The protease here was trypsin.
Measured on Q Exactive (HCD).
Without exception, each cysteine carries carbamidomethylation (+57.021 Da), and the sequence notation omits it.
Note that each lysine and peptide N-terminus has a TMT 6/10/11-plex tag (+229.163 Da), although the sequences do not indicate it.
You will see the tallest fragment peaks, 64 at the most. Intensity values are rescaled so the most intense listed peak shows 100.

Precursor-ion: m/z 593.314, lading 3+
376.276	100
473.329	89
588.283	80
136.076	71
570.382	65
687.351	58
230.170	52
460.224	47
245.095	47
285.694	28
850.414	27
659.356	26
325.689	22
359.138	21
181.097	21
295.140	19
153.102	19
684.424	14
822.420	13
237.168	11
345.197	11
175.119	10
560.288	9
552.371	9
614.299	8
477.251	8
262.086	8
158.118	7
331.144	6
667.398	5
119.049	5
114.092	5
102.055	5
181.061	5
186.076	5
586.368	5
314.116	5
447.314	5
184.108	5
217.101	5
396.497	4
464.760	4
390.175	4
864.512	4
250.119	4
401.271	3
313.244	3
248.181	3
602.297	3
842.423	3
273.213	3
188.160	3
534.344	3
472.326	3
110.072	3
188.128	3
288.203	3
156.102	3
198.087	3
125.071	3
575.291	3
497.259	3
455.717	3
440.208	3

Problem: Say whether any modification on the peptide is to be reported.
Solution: Yes, report oxidation on M7.

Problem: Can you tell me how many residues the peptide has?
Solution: Residues: 11.

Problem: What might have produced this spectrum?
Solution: DDQVYPM[Oxidation]NPPK, 99%

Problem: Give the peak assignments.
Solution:
376.276,y1 +K
473.329,y2 +P
237.168,y2^2
570.382,y3 +P
285.694,y3^2
684.424,y4 +N
464.760,y6^2 +PM[Oxidation]
345.197,b1 +D
460.224,b2 +D
588.283,b3 +Q
687.351,b4 +V
850.414,b5 +Y
552.371,y3-H2O
667.398,y4-NH3
864.512,y6-CH4SO
560.288,a3
659.356,a4
822.420,a5
217.101,internal PM[Oxidation]-CO
245.095,internal PM[Oxidation]
262.086,internal M[Oxidation]N
359.138,internal PM[Oxidation]N
136.076,immonium Y
230.170,tag ion

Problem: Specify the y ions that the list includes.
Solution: y1, y2, y3, y4 and y6.

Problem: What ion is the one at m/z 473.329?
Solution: Ion: y2. m/z: 473.329. Corresponds to the last 2 residues (PK), charge 1+.

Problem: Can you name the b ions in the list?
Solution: b1, b2, b3, b4 and b5.

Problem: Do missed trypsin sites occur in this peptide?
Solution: None present.